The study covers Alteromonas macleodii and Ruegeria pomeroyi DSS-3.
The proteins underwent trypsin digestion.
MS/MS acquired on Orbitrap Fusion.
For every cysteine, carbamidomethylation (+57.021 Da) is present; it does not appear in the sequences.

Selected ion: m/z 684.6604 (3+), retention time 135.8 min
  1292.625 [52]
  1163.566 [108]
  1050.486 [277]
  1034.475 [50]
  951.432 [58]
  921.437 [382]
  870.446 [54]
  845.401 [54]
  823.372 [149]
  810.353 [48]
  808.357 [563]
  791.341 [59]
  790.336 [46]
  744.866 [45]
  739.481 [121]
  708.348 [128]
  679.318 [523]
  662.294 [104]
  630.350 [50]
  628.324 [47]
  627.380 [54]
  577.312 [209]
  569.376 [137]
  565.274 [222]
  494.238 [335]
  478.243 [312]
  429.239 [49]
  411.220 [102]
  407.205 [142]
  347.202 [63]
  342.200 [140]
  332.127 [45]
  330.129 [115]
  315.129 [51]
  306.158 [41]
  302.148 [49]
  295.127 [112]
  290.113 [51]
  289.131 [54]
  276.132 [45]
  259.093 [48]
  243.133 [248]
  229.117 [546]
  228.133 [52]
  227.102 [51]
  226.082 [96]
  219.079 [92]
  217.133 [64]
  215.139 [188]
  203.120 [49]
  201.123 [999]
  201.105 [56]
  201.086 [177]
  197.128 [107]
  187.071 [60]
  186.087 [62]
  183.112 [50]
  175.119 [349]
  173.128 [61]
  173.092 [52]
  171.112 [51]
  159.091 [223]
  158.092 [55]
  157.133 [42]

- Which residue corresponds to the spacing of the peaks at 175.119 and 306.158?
  Subtraction gives 131.039, which matches the residue mass of methionine (M) (131.040).

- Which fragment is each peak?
  175.119 -> y1, 306.158 -> y2, 407.205 -> y3, 494.238 -> y4, 565.274 -> y5, 679.318 -> y6, 808.357 -> y7, 921.437 -> y8, 1050.486 -> y9, 1163.566 -> y10, 1292.625 -> y11, 229.117 -> b2, 342.200 -> b3, 429.239 -> b4, 158.092 -> y1-NH3, 289.131 -> y2-NH3, 662.294 -> y6-NH3, 791.341 -> y7-NH3, 411.220 -> b4-H2O, 201.123 -> a2, 173.092 -> internal AE-CO, 186.087 -> internal NA, 201.086 -> internal AE, 215.139 -> internal EL-CO, 219.079 -> internal SM, 243.133 -> internal EL, 259.093 -> internal EE, 290.113 -> internal SMA, 315.129 -> internal ENA, 330.129 -> internal AEE, 332.127 -> internal MAE

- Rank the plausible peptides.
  {"DLLSMAEELEIENASTMR": 0.99}

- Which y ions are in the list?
  y1, y2, y3, y4, y5, y6, y7, y8, y9, y10 and y11.

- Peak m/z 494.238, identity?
  m/z 494.238 is assigned as y4, that is, the last 4 residues (STMR), charge 1+.

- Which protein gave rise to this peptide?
  Transcription termination factor Rho (rho, Q5LLM8, Ruegeria pomeroyi), residues 18 to 35.

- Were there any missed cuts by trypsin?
  Count: 0.